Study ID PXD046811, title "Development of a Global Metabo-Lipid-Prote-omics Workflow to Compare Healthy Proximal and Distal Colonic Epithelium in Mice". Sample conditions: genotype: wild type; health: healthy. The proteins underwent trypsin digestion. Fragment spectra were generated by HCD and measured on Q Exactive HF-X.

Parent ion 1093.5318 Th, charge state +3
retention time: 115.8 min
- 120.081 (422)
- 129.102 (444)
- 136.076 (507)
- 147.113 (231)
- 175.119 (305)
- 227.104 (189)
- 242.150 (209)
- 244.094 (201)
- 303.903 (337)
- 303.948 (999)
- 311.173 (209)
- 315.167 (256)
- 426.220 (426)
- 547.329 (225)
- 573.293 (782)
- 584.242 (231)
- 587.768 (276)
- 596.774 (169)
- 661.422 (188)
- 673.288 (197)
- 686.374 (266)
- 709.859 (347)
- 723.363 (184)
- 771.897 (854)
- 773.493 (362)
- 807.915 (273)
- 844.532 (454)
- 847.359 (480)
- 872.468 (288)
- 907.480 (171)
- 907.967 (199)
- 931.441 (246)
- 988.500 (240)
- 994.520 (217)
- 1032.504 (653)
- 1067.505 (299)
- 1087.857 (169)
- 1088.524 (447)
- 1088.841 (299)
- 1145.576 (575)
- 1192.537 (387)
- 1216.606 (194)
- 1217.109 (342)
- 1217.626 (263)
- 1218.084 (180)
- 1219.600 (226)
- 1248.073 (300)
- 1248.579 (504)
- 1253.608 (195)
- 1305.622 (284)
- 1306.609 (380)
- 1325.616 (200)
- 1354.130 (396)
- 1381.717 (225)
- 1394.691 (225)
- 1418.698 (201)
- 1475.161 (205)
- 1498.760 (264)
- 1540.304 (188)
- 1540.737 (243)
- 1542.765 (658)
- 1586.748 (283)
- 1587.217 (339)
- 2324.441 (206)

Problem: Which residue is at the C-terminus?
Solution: Residue: arginine (R).

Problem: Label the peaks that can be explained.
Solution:
  120.08 imm F
  175.12 y1
  244.09 int AN[Deamidated]G
  315.17 b3
  426.22 y3
  573.29 y4
  587.77 b11-H2O++
  596.77 b11++
  686.37 y5
  709.86 b13++
  723.36 y12++
  771.90 y13++
  847.36 b8
  872.47 y7
  1032.50 y8
  1067.51 b20++
  1087.86 precursor-NH3+++
  1145.58 y9
  1192.54 b11
  1216.61 y21++
  1217.11 y21++ isotope
  1305.62 b12
  1354.13 y23++
  1418.70 b13
  1542.77 y13

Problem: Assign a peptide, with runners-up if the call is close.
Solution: KAN[Deamidated]GSLC[Carbamidomethyl]DPTFILSC[Carbamidomethyl]APSNVIC[Carbamidomethyl]SVIFHNR
Confidence in the match: 95%

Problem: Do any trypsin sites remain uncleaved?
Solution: Missed after K1; count 1.

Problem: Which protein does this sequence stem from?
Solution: Cytochrome P450 2C55 (Cyp2c55, Q9D816), residues 158 to 186.

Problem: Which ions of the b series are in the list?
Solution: b3, b8, b11, b12, b13 and b20.

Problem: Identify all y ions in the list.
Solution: y1, y3, y4, y5, y7, y8, y9, y12, y13, y21 and y23.